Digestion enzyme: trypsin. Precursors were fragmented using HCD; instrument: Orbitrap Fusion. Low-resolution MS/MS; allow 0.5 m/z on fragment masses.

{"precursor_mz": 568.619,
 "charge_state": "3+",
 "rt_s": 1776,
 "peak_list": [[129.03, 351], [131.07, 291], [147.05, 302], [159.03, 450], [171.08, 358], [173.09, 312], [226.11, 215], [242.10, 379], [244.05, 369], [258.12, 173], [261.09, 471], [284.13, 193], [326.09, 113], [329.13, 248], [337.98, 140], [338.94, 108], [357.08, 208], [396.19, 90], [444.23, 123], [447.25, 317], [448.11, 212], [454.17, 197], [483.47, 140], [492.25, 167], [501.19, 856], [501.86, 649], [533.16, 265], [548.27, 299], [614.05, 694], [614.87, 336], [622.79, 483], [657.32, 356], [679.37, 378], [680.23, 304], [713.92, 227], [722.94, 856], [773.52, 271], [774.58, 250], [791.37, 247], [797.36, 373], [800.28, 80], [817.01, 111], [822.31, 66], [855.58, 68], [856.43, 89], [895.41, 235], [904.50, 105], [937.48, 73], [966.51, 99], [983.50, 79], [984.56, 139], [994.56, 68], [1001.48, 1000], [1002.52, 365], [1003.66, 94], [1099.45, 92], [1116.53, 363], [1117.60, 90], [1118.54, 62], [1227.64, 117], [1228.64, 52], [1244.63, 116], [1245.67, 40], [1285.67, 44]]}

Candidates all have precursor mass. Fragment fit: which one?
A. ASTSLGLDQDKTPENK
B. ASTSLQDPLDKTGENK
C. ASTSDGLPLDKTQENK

Selected: B, ASTSLQDPLDKTGENK.

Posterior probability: 0.99
Fragment ions: {"129.03": "y1-H2O", "131.07": "a2 or y2^2", "147.05": "y1", "159.03": "b2", "242.10": "b3-H2O", "244.05": "y2-NH3", "261.09": "y2", "329.13": "b4-H2O", "396.19": "y7^2", "444.23": "y8-NH3^2 or y8-H2O^2", "447.25": "y4", "492.25": "y9-H2O^2", "501.19": "y9^2", "548.27": "y5", "622.79": "y11^2", "679.37": "y12^2", "722.94": "y13^2", "773.52": "y14^2", "791.37": "y7", "800.28": "b8", "817.01": "y15^2", "895.41": "b9-H2O", "904.50": "y8", "983.50": "y9-H2O", "1001.48": "y9", "1002.52": "y9 isotope", "1099.45": "y10-NH3", "1116.53": "y10", "1117.60": "y10 isotope", "1244.63": "y11", "1245.67": "y11 isotope"}